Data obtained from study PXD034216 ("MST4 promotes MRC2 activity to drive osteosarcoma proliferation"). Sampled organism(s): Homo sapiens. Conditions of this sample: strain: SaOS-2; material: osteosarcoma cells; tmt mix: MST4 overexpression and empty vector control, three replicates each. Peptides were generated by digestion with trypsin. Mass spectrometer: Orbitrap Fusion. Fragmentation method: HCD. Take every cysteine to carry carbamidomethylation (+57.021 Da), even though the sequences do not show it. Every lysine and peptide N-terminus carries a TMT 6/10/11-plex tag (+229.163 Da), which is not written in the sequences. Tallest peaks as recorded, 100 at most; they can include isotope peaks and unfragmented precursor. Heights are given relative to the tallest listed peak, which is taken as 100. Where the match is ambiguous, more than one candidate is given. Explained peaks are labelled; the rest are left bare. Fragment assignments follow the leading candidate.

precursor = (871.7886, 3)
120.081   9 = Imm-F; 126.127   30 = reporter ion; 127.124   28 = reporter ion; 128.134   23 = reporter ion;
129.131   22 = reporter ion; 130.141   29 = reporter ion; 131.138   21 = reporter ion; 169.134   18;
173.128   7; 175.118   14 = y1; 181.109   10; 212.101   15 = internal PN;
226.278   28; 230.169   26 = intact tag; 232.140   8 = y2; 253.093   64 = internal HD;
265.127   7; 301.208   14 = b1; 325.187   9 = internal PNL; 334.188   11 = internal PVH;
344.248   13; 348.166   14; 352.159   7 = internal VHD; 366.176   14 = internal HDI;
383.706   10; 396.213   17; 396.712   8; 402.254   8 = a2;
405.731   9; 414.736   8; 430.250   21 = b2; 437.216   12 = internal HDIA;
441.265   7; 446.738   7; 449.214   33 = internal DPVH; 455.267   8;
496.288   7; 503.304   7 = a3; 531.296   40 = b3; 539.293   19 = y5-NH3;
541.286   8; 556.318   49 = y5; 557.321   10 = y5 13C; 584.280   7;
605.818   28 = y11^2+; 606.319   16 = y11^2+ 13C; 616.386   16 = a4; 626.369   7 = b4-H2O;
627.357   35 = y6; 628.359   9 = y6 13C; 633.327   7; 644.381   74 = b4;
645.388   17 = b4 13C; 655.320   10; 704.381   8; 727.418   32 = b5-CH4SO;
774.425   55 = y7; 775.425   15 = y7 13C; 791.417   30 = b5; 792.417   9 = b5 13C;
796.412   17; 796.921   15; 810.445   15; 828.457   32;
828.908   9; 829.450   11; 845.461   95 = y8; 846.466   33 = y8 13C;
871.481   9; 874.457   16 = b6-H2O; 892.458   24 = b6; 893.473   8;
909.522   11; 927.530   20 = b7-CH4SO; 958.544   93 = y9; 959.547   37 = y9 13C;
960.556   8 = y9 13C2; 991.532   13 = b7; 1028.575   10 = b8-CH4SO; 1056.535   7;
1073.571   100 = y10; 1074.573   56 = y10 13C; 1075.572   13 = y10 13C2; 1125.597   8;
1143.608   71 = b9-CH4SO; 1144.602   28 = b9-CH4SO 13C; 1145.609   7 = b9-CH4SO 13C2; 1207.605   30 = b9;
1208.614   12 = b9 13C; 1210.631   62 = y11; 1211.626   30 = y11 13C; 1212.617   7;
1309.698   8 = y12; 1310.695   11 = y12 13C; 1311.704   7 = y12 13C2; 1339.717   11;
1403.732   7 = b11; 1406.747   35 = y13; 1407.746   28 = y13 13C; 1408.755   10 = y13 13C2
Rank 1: AETLM[+15.9949]TVTDPVHDIAFAPNLGR, almost certain, 99%
Mods: oxidation on M5
Error: -1.2 ppm
Intensity explained: 82%
Taxon: Homo sapiens
Observed mass: 2612.344 Da